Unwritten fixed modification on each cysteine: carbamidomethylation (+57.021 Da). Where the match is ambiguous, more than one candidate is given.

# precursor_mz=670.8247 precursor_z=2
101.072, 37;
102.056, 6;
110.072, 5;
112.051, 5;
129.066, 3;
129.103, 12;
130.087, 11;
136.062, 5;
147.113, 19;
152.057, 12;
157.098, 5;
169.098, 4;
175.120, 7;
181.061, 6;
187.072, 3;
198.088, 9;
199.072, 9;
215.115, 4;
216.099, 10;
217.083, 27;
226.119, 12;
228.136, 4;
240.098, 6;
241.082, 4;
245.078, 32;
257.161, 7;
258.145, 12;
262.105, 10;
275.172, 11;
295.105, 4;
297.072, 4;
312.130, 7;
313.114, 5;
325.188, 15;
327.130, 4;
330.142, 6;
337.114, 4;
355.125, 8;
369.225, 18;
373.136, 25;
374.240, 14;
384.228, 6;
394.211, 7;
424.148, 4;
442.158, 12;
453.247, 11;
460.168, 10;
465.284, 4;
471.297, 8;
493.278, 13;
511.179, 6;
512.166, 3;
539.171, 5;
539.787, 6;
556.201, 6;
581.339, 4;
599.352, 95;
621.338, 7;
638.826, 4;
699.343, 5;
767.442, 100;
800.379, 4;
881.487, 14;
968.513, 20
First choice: DEQSNPAPQVQK (0.99)
Mods: none
Precursor mass error: -1.5 ppm
Organism: Homo sapiens
Ion assignments: 767.442 y7, 599.352 y5, 101.072 imm(Q), 245.078 b2, 217.083 a2, 373.136 b3, 968.513 y9, 147.113 y1, 325.188 int(PQV), 374.240 y3, 881.487 y8, 493.278 int(PAPQV), 129.103 y1-18, 226.119 int(PQ), 258.145 y2-17, 442.158 b4-18, 453.247 int(PQVQ), 275.172 y2, 130.087 y1-17, 460.168 b4, 216.099 int(QS), 198.088 int(QS-18), 355.125 b3-18, 312.130 int(QSN-18), 257.161 y2-18, 621.338 int(PAPQVQ), 394.211 int(PAPQ), 556.201 b5-18, 539.787 y10-18^2+, 102.056 imm(E), 384.228 y7^2+, 330.142 int(QSN), 169.098 int(PA), 228.136 int(QV)

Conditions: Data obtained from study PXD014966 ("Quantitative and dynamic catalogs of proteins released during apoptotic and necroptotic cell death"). Organism: Homo sapiens. Sample conditions: treatment: vehicle (DMSO); time: 7 h; method: label-free. Proteolytic enzyme: trypsin. Fragmentation | HCD.